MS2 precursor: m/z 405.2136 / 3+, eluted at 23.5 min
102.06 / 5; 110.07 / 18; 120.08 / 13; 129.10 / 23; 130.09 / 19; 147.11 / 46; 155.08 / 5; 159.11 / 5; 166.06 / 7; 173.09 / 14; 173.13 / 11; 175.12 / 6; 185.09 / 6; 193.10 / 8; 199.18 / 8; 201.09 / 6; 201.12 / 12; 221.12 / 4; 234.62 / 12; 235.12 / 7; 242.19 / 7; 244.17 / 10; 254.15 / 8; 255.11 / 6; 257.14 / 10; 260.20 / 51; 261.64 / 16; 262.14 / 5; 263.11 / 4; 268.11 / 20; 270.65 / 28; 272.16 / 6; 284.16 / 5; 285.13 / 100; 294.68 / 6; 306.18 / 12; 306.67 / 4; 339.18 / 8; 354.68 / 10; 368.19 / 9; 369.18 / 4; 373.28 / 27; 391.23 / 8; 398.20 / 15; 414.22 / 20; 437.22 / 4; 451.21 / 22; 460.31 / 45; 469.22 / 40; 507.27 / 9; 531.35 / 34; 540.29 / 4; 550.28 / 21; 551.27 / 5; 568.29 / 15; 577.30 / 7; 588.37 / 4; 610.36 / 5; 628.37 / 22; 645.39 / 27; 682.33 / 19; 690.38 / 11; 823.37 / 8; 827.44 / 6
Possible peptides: {"AESVHLADFPK": 0.99}
Mods: none
Elemental formula: C55H84N14O17
Precursor mass error: +4.2 ppm
Backbone bonds with an ion: 7 of 10
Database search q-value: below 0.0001
Source protein: Isoleucine--tRNA ligase (ileS, F0REU4)
Observed mass: 1212.619 Da
Residues whose order the peaks leave open: A1-E2, S3-V4, A7-D8
Peak annotations: 102.06 = immonium E, 110.07 = immonium H, 120.08 = immonium F, 129.10 = y1-H2O, 130.09 = y1-NH3, 147.11 = y1, 173.09 = a2, 201.09 = b2, 244.17 = y2, 369.18 = b4-H2O, 391.23 = y3, 414.22 = y7²⁺, 437.22 = int(HLAD), 507.27 = y9²⁺, 577.30 = y5, 690.38 = y6, 827.44 = y7
Another precursor seems to contribute: FHPSVNASILK, 3+, precursor 404.90. Ions: 260.20 = y2, 285.13 = b2, 373.28 = y3, 460.31 = y4, 469.22 = b4, 531.35 = y5, 568.29 = b5, 645.39 = y6, 682.33 = b6

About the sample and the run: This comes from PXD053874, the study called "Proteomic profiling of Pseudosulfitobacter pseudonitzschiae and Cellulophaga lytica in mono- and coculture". Species listed for the study: Cellulophaga lytica and Pseudosulfitobacter pseudonitzschiae. Sample details: material: cells from agar colonies; medium: RMAR agar (1.2% agar). Proteins were subjected to digestion with trypsin. Run on Orbitrap Exploris 480, fragmented with HCD.